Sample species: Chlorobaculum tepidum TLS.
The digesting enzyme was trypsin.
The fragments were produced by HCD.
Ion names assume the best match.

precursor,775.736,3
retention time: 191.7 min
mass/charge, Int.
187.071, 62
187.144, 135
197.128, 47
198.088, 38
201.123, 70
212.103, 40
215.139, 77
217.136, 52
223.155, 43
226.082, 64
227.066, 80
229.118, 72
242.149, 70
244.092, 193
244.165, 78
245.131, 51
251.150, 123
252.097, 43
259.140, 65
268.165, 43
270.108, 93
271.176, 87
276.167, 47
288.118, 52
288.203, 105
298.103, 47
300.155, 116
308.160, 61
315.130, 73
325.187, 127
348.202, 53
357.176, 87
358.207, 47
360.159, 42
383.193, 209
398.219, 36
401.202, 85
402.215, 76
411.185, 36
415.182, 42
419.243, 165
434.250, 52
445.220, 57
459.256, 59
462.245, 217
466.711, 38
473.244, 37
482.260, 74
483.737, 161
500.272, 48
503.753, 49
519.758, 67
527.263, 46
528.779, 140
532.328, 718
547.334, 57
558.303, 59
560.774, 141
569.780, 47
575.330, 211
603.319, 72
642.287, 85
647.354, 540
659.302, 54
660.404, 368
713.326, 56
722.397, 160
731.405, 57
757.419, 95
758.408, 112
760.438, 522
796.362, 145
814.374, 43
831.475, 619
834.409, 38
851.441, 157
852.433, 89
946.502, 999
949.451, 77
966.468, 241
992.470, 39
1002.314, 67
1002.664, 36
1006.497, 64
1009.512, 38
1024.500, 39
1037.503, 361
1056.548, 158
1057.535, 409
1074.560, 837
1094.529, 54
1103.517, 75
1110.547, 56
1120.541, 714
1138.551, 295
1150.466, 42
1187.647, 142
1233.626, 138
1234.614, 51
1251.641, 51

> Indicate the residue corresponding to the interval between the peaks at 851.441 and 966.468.
The separation is 115.027, consistent with aspartate (D) at residue mass 115.027.

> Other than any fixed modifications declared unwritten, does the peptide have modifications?
No, none.

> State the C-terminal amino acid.
R = arginine.

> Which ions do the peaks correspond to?
187.071 internal DA
187.144 internal TI-CO
197.128 internal TI-H2O
201.123 internal ID-CO
212.103 b2
215.139 internal TI
217.136 internal LM-CO
223.155 internal IH-CO
229.118 internal ID
242.149 internal IQ
244.092 internal QD
245.131 internal LM
251.150 internal IH
270.108 internal DAT-H2O
271.176 y2-NH3
288.118 internal DAT
288.203 y2
300.155 internal DAI
308.160 b3-NH3
315.130 internal QDA
325.187 b3
348.202 internal PIH
357.176 internal IQD
360.159 internal DLM
398.219 internal HLF
401.202 internal DATI
402.215 y3-NH3
415.182 internal DAID
419.243 y3
434.250 a4
445.220 b4-NH3
462.245 b4
473.244 internal IDLM
483.737 b8²⁺
527.263 internal HLFE
528.779 y9-H2O²⁺
532.328 y4
547.334 a5
558.303 b5-NH3
560.774 b10-H2O²⁺
569.780 b10²⁺
575.330 b5
647.354 y5
722.397 b6
760.438 y6
831.475 y7
834.409 b7-NH3
851.441 b7
946.502 y8
966.468 b8
1009.512 a9
1037.503 b9
1056.548 y9-H2O
1074.560 y9
1120.541 b10-H2O
1138.551 b10
1187.647 y10
1233.626 b11-H2O
1234.614 b11-NH3
1251.641 b11

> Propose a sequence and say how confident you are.
NPIHLFEDATIQDAIDLMIR
Confidence in the match: 0.99
Other contenders: none